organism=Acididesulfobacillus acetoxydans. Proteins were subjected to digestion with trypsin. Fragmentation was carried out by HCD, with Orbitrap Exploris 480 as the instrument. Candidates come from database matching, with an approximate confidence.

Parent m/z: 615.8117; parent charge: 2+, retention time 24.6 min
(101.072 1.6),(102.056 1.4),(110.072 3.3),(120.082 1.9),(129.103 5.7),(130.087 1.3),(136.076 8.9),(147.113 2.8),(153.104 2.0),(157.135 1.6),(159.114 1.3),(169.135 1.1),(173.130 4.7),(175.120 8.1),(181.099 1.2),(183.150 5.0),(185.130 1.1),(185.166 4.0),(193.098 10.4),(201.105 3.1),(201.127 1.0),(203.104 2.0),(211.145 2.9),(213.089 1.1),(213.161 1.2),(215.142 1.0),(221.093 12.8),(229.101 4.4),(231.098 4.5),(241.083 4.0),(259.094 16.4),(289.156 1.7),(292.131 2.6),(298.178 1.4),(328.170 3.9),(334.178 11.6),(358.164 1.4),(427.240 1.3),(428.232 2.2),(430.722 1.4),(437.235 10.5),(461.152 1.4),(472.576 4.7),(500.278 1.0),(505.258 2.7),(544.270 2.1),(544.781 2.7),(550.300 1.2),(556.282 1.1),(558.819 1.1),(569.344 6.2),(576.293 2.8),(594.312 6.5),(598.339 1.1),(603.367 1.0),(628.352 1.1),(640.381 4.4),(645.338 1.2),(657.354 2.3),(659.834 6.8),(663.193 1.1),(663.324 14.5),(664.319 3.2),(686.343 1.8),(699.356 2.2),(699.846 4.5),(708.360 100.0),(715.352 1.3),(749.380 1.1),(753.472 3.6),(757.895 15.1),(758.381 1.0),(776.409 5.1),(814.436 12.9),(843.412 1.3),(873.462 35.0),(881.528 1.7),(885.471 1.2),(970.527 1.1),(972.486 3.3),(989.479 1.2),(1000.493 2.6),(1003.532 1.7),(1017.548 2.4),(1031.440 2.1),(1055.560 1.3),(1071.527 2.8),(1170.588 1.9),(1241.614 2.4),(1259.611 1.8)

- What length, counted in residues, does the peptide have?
  Residues: 11.

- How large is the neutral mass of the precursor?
  1229.609 Da, found by subtracting 1.00728 from the m/z and multiplying the difference by 2.

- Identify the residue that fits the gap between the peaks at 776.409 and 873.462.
  Peak-to-peak difference 97.053; matches proline (P), residue mass 97.053.

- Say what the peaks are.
  - y1, 175.120
- y4, 505.258
- y5, 576.293
- y6, 663.324
- y7, 776.409
- y8, 873.462
- y8(2+), 437.235
- b2, 259.094
- b3, 358.164
- y8-H2O(2+), 428.232
- b2-H2O, 241.083
- b7-H2O, 708.360
- a1, 102.056
- a2, 231.098
- int. PL-CO, 183.150
- int. PL, 211.145
- int. PLS, 298.178

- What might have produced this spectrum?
  EEVPLSASWGR
ID confidence: very high

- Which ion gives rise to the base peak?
  For m/z 708.360, the assignment is b7-H2O: the first 7 residues (EEVPLSA), charge 1+ after loss of water.

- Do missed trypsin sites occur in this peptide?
  It has none.

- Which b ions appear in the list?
  b2 and b3.

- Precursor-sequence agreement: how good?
  The computed m/z is 615.8093; the error is therefore +3.9 ppm.